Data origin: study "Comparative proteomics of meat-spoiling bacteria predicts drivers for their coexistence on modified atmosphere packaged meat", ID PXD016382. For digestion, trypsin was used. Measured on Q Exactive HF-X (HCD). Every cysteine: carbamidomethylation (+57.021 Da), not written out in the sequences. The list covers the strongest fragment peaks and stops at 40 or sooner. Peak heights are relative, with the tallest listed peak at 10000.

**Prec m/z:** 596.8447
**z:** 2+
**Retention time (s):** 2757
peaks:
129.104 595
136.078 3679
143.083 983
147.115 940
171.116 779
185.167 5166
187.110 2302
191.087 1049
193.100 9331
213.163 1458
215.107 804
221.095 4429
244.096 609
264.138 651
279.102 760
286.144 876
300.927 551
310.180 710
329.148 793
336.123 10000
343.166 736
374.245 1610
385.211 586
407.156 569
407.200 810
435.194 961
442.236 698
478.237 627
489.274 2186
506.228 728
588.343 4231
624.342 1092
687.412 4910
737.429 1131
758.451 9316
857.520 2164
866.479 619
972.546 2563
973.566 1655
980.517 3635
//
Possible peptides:
* LVNELSNIYK: 90%
Molecular formula: C54H89N13O17; Theoretical neutral mass: 1191.6499 Da; Error: +20.9 ppm; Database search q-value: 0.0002; Source protein: Uncharacterized protein (RAK27_14960, A0AAW9K5F7); Residues: 273-282; Precursor neutral mass: 1191.675 Da
Annotated peaks: y1 147.115 | y2 310.180 | y5 624.342 | y6 737.429 | y7 866.479 | y8 980.517 | b2 213.163 | y1-H2O 129.104 | a2 185.167 | int VNE 343.166 | int SNIY 478.237 | immonium Y 136.078
Looks chimeric with: GYDVAVVDNLK (2+), giving b2 221.095 | b3 336.123 | y3 374.245 | b4 435.194 | y4 489.274 | b5 506.228 | y5 588.343 | y6 687.412 | y7 758.451 | y8 857.520 | y9 972.546